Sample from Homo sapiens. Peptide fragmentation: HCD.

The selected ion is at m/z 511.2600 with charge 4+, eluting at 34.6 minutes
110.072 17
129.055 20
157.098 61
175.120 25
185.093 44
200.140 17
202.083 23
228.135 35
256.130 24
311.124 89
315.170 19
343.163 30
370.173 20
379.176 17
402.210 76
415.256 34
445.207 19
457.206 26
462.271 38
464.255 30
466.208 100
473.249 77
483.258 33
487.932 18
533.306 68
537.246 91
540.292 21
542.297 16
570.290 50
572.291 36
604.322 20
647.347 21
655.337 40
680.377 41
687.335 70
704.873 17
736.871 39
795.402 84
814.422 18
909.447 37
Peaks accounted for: Imm-H 110.072; a2 157.098; y1 175.120; b2 185.093; internal SN 202.083; a3 228.135; b3 256.130; a4 315.170; b4 343.163; internal PASN 370.173; y3 379.176; y4-CH4SO 402.210; b5 457.206; y4 466.208; y5-CH4SO 473.249; internal PASNI 483.258; y5 537.246; y10-CH4SO 2+ 540.292; a6 542.297; b6 570.290; y10 2+ 572.291; y12-CH4SO 2+ 655.337; y12 2+ 687.335; y13-CH4SO 2+ 704.873; y13 2+ 736.871; y8-CH4SO 814.422
Possible sequences:
  SPASNIVTEHKNNLASGM[Oxidation]R (secure)
Modifications: oxidation on M18; Precursor error: +4.8 ppm; Share of listed intensity explained: 66%; Backbone bonds with an ion: 11 of 18; Source protein: Gametocyte-specific factor 1 (GTSF1, Q8WW33); Location: 131-149; Precursor neutral mass: 2041.011 Da